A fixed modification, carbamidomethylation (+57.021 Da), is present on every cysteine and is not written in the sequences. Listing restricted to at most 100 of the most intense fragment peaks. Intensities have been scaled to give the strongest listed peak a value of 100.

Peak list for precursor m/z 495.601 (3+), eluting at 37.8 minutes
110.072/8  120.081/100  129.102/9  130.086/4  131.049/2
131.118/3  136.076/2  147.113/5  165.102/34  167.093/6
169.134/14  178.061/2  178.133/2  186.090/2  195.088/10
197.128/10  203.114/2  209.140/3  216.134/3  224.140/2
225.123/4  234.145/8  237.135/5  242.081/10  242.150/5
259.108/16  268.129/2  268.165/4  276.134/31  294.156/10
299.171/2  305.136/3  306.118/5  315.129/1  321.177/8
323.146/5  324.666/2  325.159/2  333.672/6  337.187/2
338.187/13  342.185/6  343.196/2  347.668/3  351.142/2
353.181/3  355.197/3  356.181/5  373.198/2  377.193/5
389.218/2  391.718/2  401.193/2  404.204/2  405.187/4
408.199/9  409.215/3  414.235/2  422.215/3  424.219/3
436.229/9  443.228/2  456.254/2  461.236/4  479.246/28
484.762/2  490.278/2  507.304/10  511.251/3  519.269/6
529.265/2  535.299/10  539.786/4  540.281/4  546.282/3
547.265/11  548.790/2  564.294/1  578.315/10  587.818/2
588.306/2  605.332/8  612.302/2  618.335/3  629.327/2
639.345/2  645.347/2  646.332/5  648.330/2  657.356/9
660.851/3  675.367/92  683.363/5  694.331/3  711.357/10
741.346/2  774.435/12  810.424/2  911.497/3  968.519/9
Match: FQLQGHVPVASSSK
Match probability: 99%
Molecular formula: C66H105N19O20
Calculated mass: 1483.7783 Da
Cleavages seen: 11 of 13
Protein: Apoptosis facilitator Bcl-2-like protein 14 (BCL2L14, Q9BZR8)
Position in protein: 188-201
Annotation: 110.072 H immonium; 120.081 F immonium; 129.102 y1-H2O+; 130.086 y1-NH3+; 147.113 y1+; 167.093 int GH-CO; 169.134 int VP-CO; 195.088 int GH; 197.128 int VP; 209.140 int HV-CO; 216.134 y2-H2O+; 234.145 y2+; 237.135 int HV; 242.150 int QL; 259.108 b2-NH3+; 268.165 int PVA; 276.134 b2+; 294.156 int GHV; 299.171 int LQG; 321.177 y3+; 323.146 int QGH; 338.187 y7++; 347.668 b6-NH3++; 355.197 int PVAS; 356.181 b6++; 389.218 b3+; 422.215 int QGHV; 436.229 int LQGH; 456.254 y9++; 461.236 y5-H2O+; 479.246 y5+; 484.762 y10++; 529.265 int PVASSS; 539.786 y11-H2O++; 540.281 y11-NH3++; 548.790 y11++; 578.315 y6+; 605.332 y12++; 657.356 y7-H2O+; 675.367 y7+; 683.363 a6+; 694.331 b6-NH3+; 711.357 b6+; 774.435 y8+; 810.424 b7+; 911.497 y9+; 968.519 y10+

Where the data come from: The sample was prepared from Homo sapiens. The data were collected using HCD fragmentation.